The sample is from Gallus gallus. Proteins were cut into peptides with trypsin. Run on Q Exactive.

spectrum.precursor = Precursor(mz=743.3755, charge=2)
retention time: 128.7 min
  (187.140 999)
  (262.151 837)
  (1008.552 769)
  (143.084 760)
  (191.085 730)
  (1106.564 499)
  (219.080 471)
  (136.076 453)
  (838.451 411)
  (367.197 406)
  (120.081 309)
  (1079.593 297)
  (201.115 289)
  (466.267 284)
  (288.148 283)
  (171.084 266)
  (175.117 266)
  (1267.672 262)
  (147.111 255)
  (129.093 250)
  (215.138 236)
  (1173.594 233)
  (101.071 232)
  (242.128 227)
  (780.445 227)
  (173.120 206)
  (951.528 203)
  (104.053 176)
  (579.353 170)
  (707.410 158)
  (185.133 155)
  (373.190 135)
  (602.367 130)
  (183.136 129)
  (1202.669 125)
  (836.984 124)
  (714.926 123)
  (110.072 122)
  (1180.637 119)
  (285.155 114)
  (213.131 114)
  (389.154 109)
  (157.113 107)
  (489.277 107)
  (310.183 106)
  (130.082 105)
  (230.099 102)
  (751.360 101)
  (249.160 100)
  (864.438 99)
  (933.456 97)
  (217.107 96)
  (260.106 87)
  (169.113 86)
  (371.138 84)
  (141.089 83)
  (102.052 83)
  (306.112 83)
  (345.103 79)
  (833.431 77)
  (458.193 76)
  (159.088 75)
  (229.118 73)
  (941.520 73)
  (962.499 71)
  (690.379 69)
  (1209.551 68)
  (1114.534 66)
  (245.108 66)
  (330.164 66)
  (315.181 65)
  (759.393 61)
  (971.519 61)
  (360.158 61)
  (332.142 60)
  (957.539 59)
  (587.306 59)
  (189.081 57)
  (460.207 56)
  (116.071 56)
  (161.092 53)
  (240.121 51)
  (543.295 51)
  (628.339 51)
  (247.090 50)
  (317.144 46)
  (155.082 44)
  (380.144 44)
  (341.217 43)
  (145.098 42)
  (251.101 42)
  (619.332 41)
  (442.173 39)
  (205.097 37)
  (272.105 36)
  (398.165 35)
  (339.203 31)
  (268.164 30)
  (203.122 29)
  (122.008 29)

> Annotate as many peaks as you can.
147.111 y1 +K; 367.197 y3 +GY; 466.267 y4 +V; 579.353 y5 +L; 707.410 y6 +Q; 838.451 y7 +M; 951.528 y8 +L; 1008.552 y9 +G; 1079.593 y10 +A; 1180.637 y11 +T; 1267.672 y12 +S; 219.080 b2 +SM; 306.112 b3 +S; 690.379 y6-17; 389.154 b4-18; 191.085 a2; 317.144 internal STAG; 341.217 internal QLV; 373.190 internal LMQ; 101.071 Imm-Q; 104.053 Imm-M; 136.076 Imm-Y

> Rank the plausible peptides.
#1 SMSTAGLMQLVGYK, confident, 99%

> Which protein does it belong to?
Citrate synthase (CS, A0A8V1A0Y3), residues 455 to 468.